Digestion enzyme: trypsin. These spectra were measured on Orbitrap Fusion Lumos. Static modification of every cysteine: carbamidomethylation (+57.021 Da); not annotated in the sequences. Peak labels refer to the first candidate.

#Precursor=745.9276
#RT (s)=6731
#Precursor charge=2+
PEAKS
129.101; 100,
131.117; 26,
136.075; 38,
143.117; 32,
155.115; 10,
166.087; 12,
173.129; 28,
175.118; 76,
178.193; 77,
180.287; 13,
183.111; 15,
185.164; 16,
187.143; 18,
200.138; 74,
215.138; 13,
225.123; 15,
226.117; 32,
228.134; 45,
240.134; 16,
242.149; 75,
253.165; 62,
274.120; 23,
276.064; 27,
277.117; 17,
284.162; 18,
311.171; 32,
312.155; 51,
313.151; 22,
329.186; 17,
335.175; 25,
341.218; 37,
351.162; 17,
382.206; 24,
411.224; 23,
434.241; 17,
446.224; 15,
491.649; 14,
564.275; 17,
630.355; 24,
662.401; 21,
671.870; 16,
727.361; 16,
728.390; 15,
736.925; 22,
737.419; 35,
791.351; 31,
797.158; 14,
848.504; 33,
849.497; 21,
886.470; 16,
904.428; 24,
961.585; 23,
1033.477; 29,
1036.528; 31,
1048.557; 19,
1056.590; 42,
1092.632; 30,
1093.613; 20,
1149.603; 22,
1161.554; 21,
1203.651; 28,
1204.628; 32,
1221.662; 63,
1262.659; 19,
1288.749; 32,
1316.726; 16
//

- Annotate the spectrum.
  175.118: y(1); 662.401: y(6); 848.504: y(8); 961.585: y(9); 1092.632: y(10); 1221.662: y(11); 886.470: b(8); 1056.590: b(10); 1203.651: b(11); 1316.726: b(12); 1204.628: y(11)-NH3; 253.165: b(2)-NH3; 382.206: b(3)-NH3; 1288.749: a(12); 736.925: prec-H2O 2+; 737.419: prec-NH3 2+; 228.134: internal GLG

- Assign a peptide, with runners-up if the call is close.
  LREMLSVGLGFLR
Assignment confidence: 99%

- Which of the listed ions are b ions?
  b8, b10, b11 and b12.

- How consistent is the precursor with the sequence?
  -2.2 ppm, based on a calculated m/z of 745.9292.